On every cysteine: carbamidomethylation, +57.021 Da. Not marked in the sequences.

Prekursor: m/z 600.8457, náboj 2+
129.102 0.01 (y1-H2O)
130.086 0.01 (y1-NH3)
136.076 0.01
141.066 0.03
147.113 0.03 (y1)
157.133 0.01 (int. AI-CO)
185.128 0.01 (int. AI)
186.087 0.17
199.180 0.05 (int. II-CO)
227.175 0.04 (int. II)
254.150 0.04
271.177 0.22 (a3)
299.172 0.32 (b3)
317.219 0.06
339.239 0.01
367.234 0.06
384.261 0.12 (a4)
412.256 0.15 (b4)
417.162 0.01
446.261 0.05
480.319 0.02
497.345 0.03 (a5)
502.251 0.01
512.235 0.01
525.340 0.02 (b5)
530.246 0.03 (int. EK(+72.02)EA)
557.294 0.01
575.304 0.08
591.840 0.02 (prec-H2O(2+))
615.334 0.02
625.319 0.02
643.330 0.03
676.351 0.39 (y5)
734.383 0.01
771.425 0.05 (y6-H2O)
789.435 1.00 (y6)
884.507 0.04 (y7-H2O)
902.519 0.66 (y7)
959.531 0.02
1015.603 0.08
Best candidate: QVAIIEK(+72.02)EAK 40%
Precursor neutral mass: 1199.677 Da

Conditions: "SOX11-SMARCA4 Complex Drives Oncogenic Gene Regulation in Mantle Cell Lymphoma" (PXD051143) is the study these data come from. Taxonomy: Homo sapiens. The sample: strain: JVM2; material: nuclear protein extract; genotype: BioID2 only (control); treatment: doxycycline 0.1 ug/mL and biotin 50 uM; time: 24 h; extract: streptavidin pull-down of biotinylated proteins. Digestion: trypsin. The spectra come from Orbitrap Fusion Lumos, and fragmentation was by HCD.